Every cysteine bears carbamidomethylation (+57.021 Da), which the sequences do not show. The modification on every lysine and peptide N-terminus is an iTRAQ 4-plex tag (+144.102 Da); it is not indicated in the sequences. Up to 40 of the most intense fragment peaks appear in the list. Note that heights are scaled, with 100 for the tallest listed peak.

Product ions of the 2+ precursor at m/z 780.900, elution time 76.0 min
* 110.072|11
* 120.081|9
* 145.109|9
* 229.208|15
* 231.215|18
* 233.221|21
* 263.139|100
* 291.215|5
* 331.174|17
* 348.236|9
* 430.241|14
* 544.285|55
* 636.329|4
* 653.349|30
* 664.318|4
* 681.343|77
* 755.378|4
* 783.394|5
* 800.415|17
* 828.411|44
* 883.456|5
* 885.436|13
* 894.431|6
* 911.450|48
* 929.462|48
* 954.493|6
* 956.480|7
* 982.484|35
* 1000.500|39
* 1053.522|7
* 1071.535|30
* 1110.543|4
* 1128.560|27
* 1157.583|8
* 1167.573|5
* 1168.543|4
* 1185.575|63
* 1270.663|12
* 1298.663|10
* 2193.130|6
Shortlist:
1. ADVNHFTAAGGLPF, firm
Modifications: only the fixed ones
Elemental formula: C69[13C]3H105N18[15N]O20
Explained intensity: 86%
Bonds covered: 11 of 13
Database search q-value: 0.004
Neutral mass: 1559.785 Da
Peptide ends: one end was not made by the enzyme
Order not fixed by the main ion series: A1-D2, P13-F14
Fragment matches: 110.072 -> imm H, 120.081 -> imm F, 145.109 -> cleaved tag, 263.139 -> y2, 331.174 -> b2, 430.241 -> b3, 544.285 -> b4, 653.349 -> a5, 664.318 -> b5-NH3, 681.343 -> b5, 800.415 -> a6, 828.411 -> b6, 911.450 -> b7-H2O, 929.462 -> b7, 982.484 -> b8-H2O, 1000.500 -> b8, 1053.522 -> b9-H2O, 1071.535 -> b9, 1110.543 -> b10-H2O, 1128.560 -> b10, 1157.583 -> a11, 1167.573 -> b11-H2O, 1168.543 -> b11-NH3, 1185.575 -> b11, 1270.663 -> a12, 1298.663 -> b12

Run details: Species sampled: Neisseria gonorrhoeae. Sample conditions: material: cells; medium: GC agar; time: 20 h growth; extract: whole-cell lysate, tryptic peptides; itraq channels: reference strain ATCC 49226 (114) and three cephalosporin-resistant clinical isolates (115, 116, 117). Digestion protease: trypsin. Instrument | Q Exactive.